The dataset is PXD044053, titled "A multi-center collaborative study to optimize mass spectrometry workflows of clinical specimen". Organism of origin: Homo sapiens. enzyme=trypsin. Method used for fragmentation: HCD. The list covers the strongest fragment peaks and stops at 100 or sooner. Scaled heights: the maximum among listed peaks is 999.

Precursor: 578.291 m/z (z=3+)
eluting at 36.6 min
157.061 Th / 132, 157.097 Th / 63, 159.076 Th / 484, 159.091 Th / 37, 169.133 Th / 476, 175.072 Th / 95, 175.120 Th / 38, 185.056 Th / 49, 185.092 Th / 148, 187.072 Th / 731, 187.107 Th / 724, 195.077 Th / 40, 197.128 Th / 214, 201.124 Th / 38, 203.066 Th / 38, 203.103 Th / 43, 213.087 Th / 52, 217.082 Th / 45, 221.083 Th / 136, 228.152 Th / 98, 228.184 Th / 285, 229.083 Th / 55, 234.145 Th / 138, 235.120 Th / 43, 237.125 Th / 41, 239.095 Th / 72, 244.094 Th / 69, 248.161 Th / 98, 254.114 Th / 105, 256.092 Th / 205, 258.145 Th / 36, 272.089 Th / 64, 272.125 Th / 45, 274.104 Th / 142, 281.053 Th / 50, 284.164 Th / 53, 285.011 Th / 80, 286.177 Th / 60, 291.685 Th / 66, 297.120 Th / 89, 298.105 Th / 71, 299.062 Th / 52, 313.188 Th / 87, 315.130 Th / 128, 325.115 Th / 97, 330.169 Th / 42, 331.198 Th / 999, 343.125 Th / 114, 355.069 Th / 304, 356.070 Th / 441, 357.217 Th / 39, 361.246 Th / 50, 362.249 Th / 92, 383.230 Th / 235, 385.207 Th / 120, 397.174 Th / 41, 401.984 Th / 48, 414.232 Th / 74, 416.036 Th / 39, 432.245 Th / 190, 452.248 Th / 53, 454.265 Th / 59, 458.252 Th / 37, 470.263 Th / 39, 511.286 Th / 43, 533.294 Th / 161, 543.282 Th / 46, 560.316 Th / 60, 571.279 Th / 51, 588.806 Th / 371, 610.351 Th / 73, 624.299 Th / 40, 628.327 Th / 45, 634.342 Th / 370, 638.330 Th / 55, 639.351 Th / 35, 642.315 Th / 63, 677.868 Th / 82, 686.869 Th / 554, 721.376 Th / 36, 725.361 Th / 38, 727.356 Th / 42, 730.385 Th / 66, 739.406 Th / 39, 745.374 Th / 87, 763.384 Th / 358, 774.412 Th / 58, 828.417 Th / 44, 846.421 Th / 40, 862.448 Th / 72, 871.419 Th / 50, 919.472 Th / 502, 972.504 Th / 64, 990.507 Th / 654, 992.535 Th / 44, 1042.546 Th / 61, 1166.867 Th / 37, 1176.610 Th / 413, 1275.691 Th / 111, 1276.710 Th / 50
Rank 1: ADSSPVK[Carboxymethyl]AGVETTTPSK
Confidence in the match: moderate
Precursor neutral mass: 1731.851 Da
Explained peaks: 331.198 [y_3] | 187.072 [b_2] | 990.507 [y_10] | 686.869 [y_13^2] | 919.472 [y_9] | 159.076 [a_2] | 169.133 [int. PV-CO] | 1176.610 [y_11] | 588.806 [y_11^2] | 634.342 [y_6] | 763.384 [y_7] | 383.230 [int. PVK[Carboxymethyl]] | 197.128 [int. PV] | 256.092 [b_3-H2O] | 432.245 [y_4] | 533.294 [y_5] | 185.092 [int. SP] | 274.104 [b_3] | 234.145 [y_2] | 157.061 [int. SS-H2O] | 343.125 [b_4-H2O] | 1275.691 [y_12] | 254.114 [int. SSP-H2O] | 175.072 [int. SS] | 313.188 [y_3-H2O] | 745.374 [y_7-H2O] | 677.868 [y_13-H2O^2] | 414.232 [y_4-H2O] | 862.448 [y_8] | 730.385 [y_14^2] | 972.504 [y_10-H2O] | 157.097 [y_3-H2O^2] | 642.315 [b_13-H2O^2] | 286.177 [int. VK[Carboxymethyl]] | 454.265 [int. PVK[Carboxymethyl]A] | 871.419 [b_9] | 185.056 [int. DS-H2O] | 272.125 [int. SSP] | 511.286 [int. PVK[Carboxymethyl]AG] | 203.103 [int. TT] | 330.169 [int. VET] | 470.263 [int. SPVK[Carboxymethyl]] | 203.066 [int. DS] | 258.145 [y_5-H2O^2] | 721.376 [y_14-H2O^2]